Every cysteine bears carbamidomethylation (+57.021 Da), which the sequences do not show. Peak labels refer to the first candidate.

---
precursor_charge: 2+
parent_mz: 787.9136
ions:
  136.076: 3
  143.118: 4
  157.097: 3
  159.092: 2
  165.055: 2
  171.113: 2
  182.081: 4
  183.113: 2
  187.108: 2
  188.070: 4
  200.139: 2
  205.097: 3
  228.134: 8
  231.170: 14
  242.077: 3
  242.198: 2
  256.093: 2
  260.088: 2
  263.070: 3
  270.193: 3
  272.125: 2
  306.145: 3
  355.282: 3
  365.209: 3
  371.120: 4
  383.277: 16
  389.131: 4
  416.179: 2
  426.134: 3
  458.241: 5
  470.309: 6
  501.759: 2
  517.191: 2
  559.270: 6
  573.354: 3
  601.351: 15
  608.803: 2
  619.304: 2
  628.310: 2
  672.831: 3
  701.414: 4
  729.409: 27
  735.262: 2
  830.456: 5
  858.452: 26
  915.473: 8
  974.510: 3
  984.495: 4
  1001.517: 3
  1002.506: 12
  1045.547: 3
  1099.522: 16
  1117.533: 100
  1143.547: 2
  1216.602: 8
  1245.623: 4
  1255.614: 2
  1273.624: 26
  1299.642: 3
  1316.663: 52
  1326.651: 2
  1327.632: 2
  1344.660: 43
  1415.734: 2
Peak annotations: 231.170 y2, 270.193 b2, 383.277 b3, 470.309 b4, 601.351 b5, 729.409 b6, 858.452 b7, 915.473 b8, 458.241 b8^2+, 1002.506 b9, 501.759 b9^2+, 1117.533 b10, 559.270 b10^2+, 1216.602 b11, 608.803 b11^2+, 1273.624 b12, 1344.660 b13, 672.831 b13^2+, 984.495 b9-18, 1099.522 b10-18, 1255.614 b12-18, 628.310 b12-18^2+, 1326.651 b13-18, 1327.632 b13-17, 242.198 a2, 355.282 a3, 573.354 a5, 701.414 a6, 830.456 a7, 974.510 a9, 1245.623 a12, 1316.663 a13, 143.118 internal-AV-28, 157.097 internal-VG, 171.113 internal-AV, 228.134 internal-VGA, 242.077 internal-GSD-18, 260.088 internal-GSD, 272.125 internal-DVG, 389.131 internal-EGSD
Matches:
- RIISMQEGSDVGAVL [0.99]
Elemental formula: C66H115N19O23S | Calculated monoisotopic mass: 1573.8134 Da | Cleavages seen: 12 of 14 | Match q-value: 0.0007 | Precursor neutral mass: 1573.813 Da | Residues the ladder does not order: R1-I2, V14-L15

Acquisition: The biological source of the sample is Caenorhabditis elegans. Sample details: strain: syp-4::ha(ie29); gfp::cosa-1(meIs8); genotype: HA-tagged SYP-4, GFP-tagged COSA-1; material: meiotic nuclei from germline; time: young adult (48 hours after L1); medium: peptone-enriched nematode growth medium with E. coli OP50; treatment: bait: anti-HA antibody (SYP-4::HA); extract: anti-HA immunoprecipitation, in-gel digestion. Proteins were subjected to digestion with chymotrypsin.